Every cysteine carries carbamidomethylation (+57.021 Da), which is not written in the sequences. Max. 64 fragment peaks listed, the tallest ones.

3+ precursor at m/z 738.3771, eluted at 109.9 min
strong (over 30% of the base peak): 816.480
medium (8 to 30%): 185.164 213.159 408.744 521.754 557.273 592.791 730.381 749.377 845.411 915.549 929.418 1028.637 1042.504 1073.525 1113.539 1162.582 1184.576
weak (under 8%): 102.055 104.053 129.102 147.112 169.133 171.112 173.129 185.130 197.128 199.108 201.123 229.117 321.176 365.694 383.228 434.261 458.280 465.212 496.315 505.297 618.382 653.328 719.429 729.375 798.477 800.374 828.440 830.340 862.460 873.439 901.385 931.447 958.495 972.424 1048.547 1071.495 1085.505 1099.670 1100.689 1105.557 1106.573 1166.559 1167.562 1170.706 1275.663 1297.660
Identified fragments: {"a1": 102.055, "M immonium": 104.053, "y7(2+)": 365.694, "b6-H2O": 653.328, "y7": 730.381, "b7": 800.374, "y15(2+)": 828.440, "y8": 845.411, "y9": 958.495, "y10": 1073.525}
Best match: ETMPVLEQVLDIDPTNTAAR
Assignment confidence: good
Lower-ranked matches: none close
Modifications: none
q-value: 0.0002
Observed mass: 2212.109 Da
Likely co-fragmented peptide: VIDGATNEELAALVPTIAISSK [z=3] - y1 147.112, b2 213.159, y3 321.176, y4 434.261, y5 505.297, y6 618.382, y7 719.429, y8 816.480, y9 915.549, b9 929.418, y10 1028.637, b10 1042.504, y11 1099.670, b11 1113.539, y12 1170.706, b12 1184.576, b13 1297.660

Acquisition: Digestion enzyme: trypsin. Spectra from Orbitrap Exploris 480, fragmentation method HCD.